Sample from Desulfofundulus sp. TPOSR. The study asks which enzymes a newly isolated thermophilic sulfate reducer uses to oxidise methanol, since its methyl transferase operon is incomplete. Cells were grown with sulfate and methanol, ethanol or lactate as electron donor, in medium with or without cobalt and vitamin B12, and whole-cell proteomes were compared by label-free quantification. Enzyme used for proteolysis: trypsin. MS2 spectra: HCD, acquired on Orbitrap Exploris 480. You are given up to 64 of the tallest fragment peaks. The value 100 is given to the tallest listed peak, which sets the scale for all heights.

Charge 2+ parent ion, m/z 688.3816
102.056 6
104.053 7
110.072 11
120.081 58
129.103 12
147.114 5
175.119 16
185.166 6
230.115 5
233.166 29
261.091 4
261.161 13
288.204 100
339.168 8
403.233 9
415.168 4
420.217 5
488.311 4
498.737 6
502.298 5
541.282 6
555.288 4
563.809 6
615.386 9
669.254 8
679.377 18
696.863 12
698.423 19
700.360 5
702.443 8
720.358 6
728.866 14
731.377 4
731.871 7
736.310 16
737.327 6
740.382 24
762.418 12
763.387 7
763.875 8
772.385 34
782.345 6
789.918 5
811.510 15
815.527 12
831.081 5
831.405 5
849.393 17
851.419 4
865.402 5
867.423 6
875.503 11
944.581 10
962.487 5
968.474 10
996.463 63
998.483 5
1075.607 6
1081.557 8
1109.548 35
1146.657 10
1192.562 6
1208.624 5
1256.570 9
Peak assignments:
102.056 Imm-E
104.053 Imm-M
129.103 y1-H2O
147.114 y1
230.115 b2
415.168 b4-NH3
488.311 y4
679.377 p-H2O²⁺
702.443 y6
815.527 y7
944.581 y8
1075.607 y9
1146.657 y10
Sequences that fit: {"QTAMELTIEVLK": "90%"}
Formula: C60H106N14O20S | Error: +4.2 ppm | Bond coverage: 7 of 11 | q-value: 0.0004 | Measured neutral mass: 1374.749 Da | Order not fixed by the main ion series: Q1-T2, T7-I8, E9-L11